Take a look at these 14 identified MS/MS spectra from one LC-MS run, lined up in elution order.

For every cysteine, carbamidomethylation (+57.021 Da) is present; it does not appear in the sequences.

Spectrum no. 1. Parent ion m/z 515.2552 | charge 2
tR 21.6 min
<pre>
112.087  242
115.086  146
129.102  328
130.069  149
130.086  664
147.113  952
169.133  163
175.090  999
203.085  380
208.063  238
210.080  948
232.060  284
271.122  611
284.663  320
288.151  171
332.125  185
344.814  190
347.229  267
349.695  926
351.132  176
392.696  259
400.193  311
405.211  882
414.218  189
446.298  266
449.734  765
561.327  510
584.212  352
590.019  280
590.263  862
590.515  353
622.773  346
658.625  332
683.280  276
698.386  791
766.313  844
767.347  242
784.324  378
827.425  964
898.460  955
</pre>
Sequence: MAEHDVTVK - 99%
Chemical formula: C43H72N12O15S | Backbone bonds with an ion: 8 of 8 | Organism: Homo sapiens | Order not fixed by the main ion series: none
Assigned peaks:
mz,ion
147.113,y1
347.229,y3
446.298,y4
561.327,y5
698.386,y6
349.695,y6(2+)
827.425,y7
414.218,y7(2+)
898.460,y8
449.734,y8(2+)
203.085,b2
332.125,b3
584.212,b5
683.280,b6
784.324,b7
129.102,y1-18
130.086,y1-17
405.211,y7-18(2+)
766.313,b7-18
175.090,a2

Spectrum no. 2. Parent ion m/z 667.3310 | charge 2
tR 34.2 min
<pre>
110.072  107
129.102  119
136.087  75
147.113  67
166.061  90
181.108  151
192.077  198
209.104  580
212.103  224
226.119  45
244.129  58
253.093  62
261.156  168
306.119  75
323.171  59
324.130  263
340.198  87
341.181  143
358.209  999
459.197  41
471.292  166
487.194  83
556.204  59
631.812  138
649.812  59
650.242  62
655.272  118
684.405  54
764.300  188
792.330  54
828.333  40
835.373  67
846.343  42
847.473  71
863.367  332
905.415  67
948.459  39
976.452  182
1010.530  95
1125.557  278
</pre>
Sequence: AHDYYNVLPNK - 99%
Chemical formula: C61H88N16O18 | Backbone bonds with an ion: 10 of 10 | Organism: Homo sapiens | Order not fixed by the main ion series: none
Assigned peaks:
mz,ion
147.113,y1
261.156,y2
358.209,y3
471.292,y4
684.405,y6
847.473,y7
1010.530,y8
1125.557,y9
631.812,y10(2+)
209.104,b2
324.130,b3
487.194,b4
764.300,b6
863.367,b7
976.452,b8
129.102,y1-18
244.129,y2-17
340.198,y3-18
341.181,y3-17
306.119,b3-18
846.343,b7-17
181.108,a2
459.197,a4
835.373,a7
948.459,a8
212.103,internal PN
253.093,internal HD
556.204,internal DYYN
110.072,Imm-H

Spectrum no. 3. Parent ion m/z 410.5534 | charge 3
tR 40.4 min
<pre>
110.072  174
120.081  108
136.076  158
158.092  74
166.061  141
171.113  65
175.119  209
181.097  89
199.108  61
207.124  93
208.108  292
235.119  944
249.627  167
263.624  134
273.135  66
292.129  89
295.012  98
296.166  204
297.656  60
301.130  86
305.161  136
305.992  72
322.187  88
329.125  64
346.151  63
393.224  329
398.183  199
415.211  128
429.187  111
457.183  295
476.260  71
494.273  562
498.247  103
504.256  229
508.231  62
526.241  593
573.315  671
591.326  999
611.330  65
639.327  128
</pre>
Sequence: PHYQLPTAFR - 99%
Chemical formula: C58H84N16O14 | Backbone bonds with an ion: 8 of 9 | Organism: Homo sapiens | Order not fixed by the main ion series: P1-H2
Assigned peaks:
mz,ion
175.119,y1
322.187,y2
393.224,y3
494.273,y4
591.326,y5
296.166,y5(2+)
235.119,b2
398.183,b3
526.241,b4
263.624,b4(2+)
639.327,b5
158.092,y1-17
305.161,y2-17
476.260,y4-18
573.315,y5-18
508.231,b4-18
207.124,a2
498.247,a4
611.330,a5
171.113,internal PT-28
181.097,internal PT-18
199.108,internal PT
273.135,internal HY-28
292.129,internal YQ
301.130,internal HY
429.187,internal HYQ
110.072,Imm-H
120.081,Imm-F
136.076,Imm-Y

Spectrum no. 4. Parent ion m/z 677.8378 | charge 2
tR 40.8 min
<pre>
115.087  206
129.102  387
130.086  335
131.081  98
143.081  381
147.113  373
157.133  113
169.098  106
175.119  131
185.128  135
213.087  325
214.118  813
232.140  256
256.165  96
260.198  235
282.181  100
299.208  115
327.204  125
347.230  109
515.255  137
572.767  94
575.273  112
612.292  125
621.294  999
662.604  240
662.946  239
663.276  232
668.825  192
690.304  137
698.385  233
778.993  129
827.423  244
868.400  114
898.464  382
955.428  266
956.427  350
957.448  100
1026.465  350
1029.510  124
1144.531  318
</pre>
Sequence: LPDMAEHDVTVK - 99%
Chemical formula: C58H95N15O20S | Backbone bonds with an ion: 8 of 11 | Organism: Homo sapiens | Order not fixed by the main ion series: H7-V9, T10-V11
Assigned peaks:
mz,ion
147.113,y1
347.230,y3
698.385,y6
827.423,y7
898.464,y8
1029.510,y9
515.255,y9(2+)
1144.531,y10
572.767,y10(2+)
621.294,y11(2+)
129.102,y1-18
130.086,y1-17
612.292,y11-18(2+)
668.825,precursor-18(2+)

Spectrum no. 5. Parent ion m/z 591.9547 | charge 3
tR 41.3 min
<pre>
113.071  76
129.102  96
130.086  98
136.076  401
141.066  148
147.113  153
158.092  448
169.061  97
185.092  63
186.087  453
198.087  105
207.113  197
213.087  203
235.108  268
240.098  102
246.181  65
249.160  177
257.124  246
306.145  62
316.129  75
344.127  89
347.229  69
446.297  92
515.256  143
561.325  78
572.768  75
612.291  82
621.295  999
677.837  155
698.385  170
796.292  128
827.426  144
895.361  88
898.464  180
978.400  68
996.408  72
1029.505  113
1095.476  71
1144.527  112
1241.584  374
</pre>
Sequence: NAAYLPDMAEHDVTVK - 99%
Chemical formula: C77H120N20O26S | Backbone bonds with an ion: 14 of 15 | Organism: Homo sapiens | Order not fixed by the main ion series: N1-A2
Assigned peaks:
mz,ion
147.113,y1
246.181,y2
347.229,y3
446.297,y4
561.325,y5
698.385,y6
827.426,y7
898.464,y8
1029.505,y9
515.256,y9(2+)
1144.527,y10
572.768,y10(2+)
1241.584,y11
621.295,y11(2+)
677.837,y12(2+)
186.087,b2
257.124,b3
129.102,y1-18
130.086,y1-17
612.291,y11-18(2+)
169.061,b2-17
240.098,b3-17
158.092,a2
185.092,internal PD-28
207.113,internal AY-28
213.087,internal PD
235.108,internal AY
306.145,internal AAY
344.127,internal PDM
136.076,Imm-Y

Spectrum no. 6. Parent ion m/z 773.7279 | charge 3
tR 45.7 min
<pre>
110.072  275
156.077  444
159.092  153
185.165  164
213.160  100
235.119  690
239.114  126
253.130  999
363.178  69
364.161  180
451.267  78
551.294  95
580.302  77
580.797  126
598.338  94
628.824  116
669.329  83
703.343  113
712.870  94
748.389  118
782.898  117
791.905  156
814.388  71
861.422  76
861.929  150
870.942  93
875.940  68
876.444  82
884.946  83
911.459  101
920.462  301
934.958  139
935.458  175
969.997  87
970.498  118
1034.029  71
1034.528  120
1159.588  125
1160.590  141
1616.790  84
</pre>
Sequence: VLTHFFEREPPAASWAVQPH - 99%
Chemical formula: C109H155N29O28 | Backbone bonds with an ion: 14 of 19 | Organism: Homo sapiens | Order not fixed by the main ion series: V1-L2, F6-E9, P11-A12
Assigned peaks:
mz,ion
156.077,y1
253.130,y2
551.294,y5
1160.590,y11
580.797,y11(2+)
861.422,y15(2+)
934.958,y16(2+)
669.329,y17(3+)
213.160,b2
451.267,b4
598.338,b5
1159.588,b9
580.302,b9(2+)
628.824,b10(2+)
712.870,b12(2+)
748.389,b13(2+)
791.905,b14(2+)
884.946,b15(2+)
920.462,b16(2+)
969.997,b17(2+)
1034.029,b18(2+)
235.119,y2-18
363.178,y3-18
364.161,y3-17
782.898,b14-18(2+)
875.940,b15-18(2+)
911.459,b16-18(2+)
185.165,a2
239.114,internal TH
110.072,Imm-H
159.092,Imm-W
861.929,y15(2+) M+1
876.444,b15-18(2+) M+1
935.458,y16(2+) M+1
970.498,b17(2+) M+1
1034.528,b18(2+) M+1

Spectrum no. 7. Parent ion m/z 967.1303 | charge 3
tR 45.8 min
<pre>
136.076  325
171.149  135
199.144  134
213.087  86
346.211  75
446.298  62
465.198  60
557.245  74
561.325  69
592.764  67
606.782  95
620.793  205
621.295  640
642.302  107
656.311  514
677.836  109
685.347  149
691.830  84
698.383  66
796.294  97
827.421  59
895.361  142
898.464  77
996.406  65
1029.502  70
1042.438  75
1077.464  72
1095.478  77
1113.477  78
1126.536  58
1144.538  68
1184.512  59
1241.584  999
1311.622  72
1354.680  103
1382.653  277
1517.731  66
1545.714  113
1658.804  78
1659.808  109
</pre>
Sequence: VVFMAHPSQENAAYLPDMAEHDVTVK - 99%
Chemical formula: C128H195N33O40S2 | Backbone bonds with an ion: 16 of 25 | Organism: Homo sapiens | Order not fixed by the main ion series: M4-H6, P7-E10, V23-K26
Assigned peaks:
mz,ion
446.298,y4
561.325,y5
698.383,y6
827.421,y7
898.464,y8
1029.502,y9
1144.538,y10
1241.584,y11
621.295,y11(2+)
1354.680,y12
677.836,y12(2+)
1517.731,y13
1659.808,y15
199.144,b2
346.211,b3
685.347,b6
1126.536,b10
620.793,b11(2+)
1311.622,b12
656.311,b12(2+)
1382.653,b13
691.830,b13(2+)
1545.714,b14
1658.804,b15
171.149,a2
213.087,internal PD
136.076,Imm-Y

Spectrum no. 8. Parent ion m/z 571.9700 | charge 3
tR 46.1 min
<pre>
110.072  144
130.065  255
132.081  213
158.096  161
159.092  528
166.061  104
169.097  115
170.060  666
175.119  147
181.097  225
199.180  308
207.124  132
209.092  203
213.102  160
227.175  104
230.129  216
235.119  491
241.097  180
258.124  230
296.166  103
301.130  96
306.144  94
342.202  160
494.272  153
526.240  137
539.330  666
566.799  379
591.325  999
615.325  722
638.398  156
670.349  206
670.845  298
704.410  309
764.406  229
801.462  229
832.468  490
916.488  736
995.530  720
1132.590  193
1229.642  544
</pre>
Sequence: WAVQPHYQLPTAFR - 99%
Chemical formula: C82H116N22O19 | Backbone bonds with an ion: 10 of 13 | Organism: Homo sapiens | Order not fixed by the main ion series: V3-Q4, T11-F13
Assigned peaks:
mz,ion
175.119,y1
494.272,y4
591.325,y5
296.166,y5(2+)
704.410,y6
832.468,y7
995.530,y8
1132.590,y9
566.799,y9(2+)
1229.642,y10
615.325,y10(2+)
764.406,y13(2+)
258.124,b2
670.349,y11-18(2+)
670.845,y11-17(2+)
230.129,a2
207.124,internal PH-28
235.119,internal PH
301.130,internal HY
526.240,internal QPHY
110.072,Imm-H
159.092,Imm-W

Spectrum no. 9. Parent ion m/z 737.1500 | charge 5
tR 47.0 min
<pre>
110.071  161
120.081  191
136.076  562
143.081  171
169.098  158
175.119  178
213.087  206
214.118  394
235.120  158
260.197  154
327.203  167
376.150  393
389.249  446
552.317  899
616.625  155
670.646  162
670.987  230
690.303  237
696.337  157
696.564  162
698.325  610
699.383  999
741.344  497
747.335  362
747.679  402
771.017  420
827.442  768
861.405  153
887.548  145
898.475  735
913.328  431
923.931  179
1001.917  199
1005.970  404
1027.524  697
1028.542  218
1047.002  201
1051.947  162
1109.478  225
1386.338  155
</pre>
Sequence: HPYFHIGSNALNHTEQYTEAAGSQEAQFYTLR selected as M+1 - 90%
Chemical formula: C164H234N46O52 | Backbone bonds with an ion: 12 of 31 | Organism: Homo sapiens | Order not fixed by the main ion series: H1-P2, Y3-Q16, T18-E19, A21-Q24, T30-L31
Assigned peaks:
mz,ion
175.119,y1
389.249,y3
552.317,y4
699.383,y5
827.442,y6
898.475,y7
1027.524,y8
235.120,b2
923.931,b16(2+)
670.646,b17(3+)
747.335,b19(3+)
771.017,b20(3+)
1047.002,b18-18(2+)
143.081,internal AA
110.071,Imm-H
120.081,Imm-F
136.076,Imm-Y

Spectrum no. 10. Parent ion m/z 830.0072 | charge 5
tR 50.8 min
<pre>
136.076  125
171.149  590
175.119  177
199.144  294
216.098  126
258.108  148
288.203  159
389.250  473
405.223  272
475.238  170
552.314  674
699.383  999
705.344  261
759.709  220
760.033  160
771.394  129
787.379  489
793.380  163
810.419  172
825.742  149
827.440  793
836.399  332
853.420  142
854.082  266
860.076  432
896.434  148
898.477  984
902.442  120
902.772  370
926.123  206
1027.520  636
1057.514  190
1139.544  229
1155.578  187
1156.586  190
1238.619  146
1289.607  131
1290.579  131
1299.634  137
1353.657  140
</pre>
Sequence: VVPGIHPYFHIGSNALNHTEQYTEAAGSQEAQFYTLR - 90%
Chemical formula: C187H273N51O57 | Backbone bonds with an ion: 15 of 36 | Organism: Homo sapiens | Order not fixed by the main ion series: P3-Q21, T23-E24, G27-S28
Assigned peaks:
mz,ion
175.119,y1
288.203,y2
389.250,y3
552.314,y4
699.383,y5
827.440,y6
898.477,y7
1027.520,y8
1155.578,y9
1299.634,y11
836.399,y15(2+)
199.144,b2
1156.586,b21(2+)
771.394,b21(3+)
825.742,b22(3+)
902.442,b24(3+)
926.123,b25(3+)
810.419,y6-17
405.223,y6-18(2+)
171.149,a2
216.098,internal SQ
258.108,internal EQ
136.076,Imm-Y
902.772,b24(3+) M+1

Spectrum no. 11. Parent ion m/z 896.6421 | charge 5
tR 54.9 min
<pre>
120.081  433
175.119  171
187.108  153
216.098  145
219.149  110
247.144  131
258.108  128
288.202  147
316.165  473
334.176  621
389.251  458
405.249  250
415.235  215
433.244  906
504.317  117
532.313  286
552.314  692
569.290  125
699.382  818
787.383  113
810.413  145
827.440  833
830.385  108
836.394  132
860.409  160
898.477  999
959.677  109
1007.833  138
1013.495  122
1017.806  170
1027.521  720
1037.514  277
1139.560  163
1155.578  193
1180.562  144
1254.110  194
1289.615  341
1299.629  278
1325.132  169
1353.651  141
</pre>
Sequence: VSFVVPGIHPYFHIGSNALNHTEQYTEAAGSQEAQFYTLR - 90%
Chemical formula: C204H296N54O61 | Backbone bonds with an ion: 16 of 39 | Organism: Homo sapiens | Order not fixed by the main ion series: V1-S2, P6-Y25, T26-E27, G30-S31
Assigned peaks:
mz,ion
175.119,y1
288.202,y2
389.251,y3
552.314,y4
699.382,y5
827.440,y6
898.477,y7
1027.521,y8
1155.578,y9
1299.629,y11
836.394,y15(2+)
187.108,b2
334.176,b3
433.244,b4
532.313,b5
1013.495,b27(3+)
810.413,y6-17
569.290,y9-18(2+)
1353.651,y12-17
316.165,b3-18
415.235,b4-18
405.249,a4
504.317,a5
216.098,internal SQ
219.149,internal FV-28
247.144,internal FV
258.108,internal EQ
120.081,Imm-F

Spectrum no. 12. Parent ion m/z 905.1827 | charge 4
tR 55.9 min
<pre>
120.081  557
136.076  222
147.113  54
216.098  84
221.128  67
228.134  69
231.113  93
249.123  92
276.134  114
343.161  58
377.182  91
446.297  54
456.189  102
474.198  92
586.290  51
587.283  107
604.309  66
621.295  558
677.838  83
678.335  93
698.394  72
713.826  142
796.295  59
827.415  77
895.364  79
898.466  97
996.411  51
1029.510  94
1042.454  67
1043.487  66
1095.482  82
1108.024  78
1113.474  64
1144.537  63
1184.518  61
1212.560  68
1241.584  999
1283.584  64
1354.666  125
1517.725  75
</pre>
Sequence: GAFTNLDVVFMAHPSQENAAYLPDMAEHDVTVK - 90%
Chemical formula: C160H241N41O51S2 | Backbone bonds with an ion: 12 of 32 | Organism: Homo sapiens | Order not fixed by the main ion series: G1-F3, N5-L6, D7-H13, P14-A20, A26-D29, V30-V32
Assigned peaks:
mz,ion
147.113,y1
446.297,y4
898.466,y8
1029.510,y9
1144.537,y10
1241.584,y11
621.295,y11(2+)
1354.666,y12
677.838,y12(2+)
1517.725,y13
1108.024,y20(2+)
276.134,b3
377.182,b4
604.309,b6
474.198,b5-17
587.283,b6-17
216.098,internal TN
221.128,internal FT-28
228.134,internal NL
231.113,internal FT-18
249.123,internal FT
343.161,internal NLD
120.081,Imm-F
136.076,Imm-Y
678.335,y12(2+) M+1

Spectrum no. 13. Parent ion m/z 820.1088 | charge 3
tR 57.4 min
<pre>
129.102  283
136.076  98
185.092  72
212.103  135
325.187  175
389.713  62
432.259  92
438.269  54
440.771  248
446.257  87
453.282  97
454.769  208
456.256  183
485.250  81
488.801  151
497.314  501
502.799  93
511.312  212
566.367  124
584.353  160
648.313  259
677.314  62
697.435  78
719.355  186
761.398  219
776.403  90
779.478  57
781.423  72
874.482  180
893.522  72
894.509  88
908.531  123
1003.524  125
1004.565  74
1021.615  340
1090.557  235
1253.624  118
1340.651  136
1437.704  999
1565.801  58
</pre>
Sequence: KNGGVKPNIIPSYSELIYYFR - 99%
Chemical formula: C116H176N28O31 | Backbone bonds with an ion: 12 of 20 | Organism: Homo sapiens | Order not fixed by the main ion series: K1-V5, P7-I9, Y19-R21
Assigned peaks:
mz,ion
485.250,y3
648.313,y4
761.398,y5
874.482,y6
1003.524,y7
1090.557,y8
1253.624,y9
1340.651,y10
1437.704,y11
719.355,y11(2+)
456.256,b5
584.353,b6
908.531,b9
454.769,b9(2+)
1021.615,b10
511.312,b10(2+)
389.713,b8-17(2+)
446.257,b9-17(2+)
502.799,b10-17(2+)
185.092,internal PS
212.103,internal PN
325.187,internal PNI
438.269,internal PNII
453.282,internal KPNI
677.314,internal PSYSEL
136.076,Imm-Y

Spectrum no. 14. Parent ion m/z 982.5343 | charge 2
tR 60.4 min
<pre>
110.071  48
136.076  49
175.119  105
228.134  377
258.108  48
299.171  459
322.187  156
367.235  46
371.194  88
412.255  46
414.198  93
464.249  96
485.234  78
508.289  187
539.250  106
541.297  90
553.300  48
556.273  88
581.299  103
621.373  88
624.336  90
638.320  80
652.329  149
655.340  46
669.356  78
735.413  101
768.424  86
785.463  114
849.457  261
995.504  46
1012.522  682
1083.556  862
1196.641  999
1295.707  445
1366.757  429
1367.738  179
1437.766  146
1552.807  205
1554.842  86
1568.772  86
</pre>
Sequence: LNALDAAVLAYNNLSVFR - 99%
Chemical formula: C89H142N24O26 | Backbone bonds with an ion: 14 of 17 | Organism: Homo sapiens | Order not fixed by the main ion series: L1-N2, D5-A6, S15-V16
Assigned peaks:
mz,ion
175.119,y1
322.187,y2
508.289,y4
621.373,y5
735.413,y6
849.457,y7
1012.522,y8
1083.556,y9
1196.641,y10
1295.707,y11
1366.757,y12
1552.807,y14
228.134,b2
299.171,b3
412.255,b4
669.356,b7
768.424,b8
652.329,b7-17
258.108,internal DAA
371.194,internal ALDA
414.198,internal NALD
136.076,Imm-Y

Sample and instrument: Organism: Homo sapiens. The data were collected using HCD fragmentation.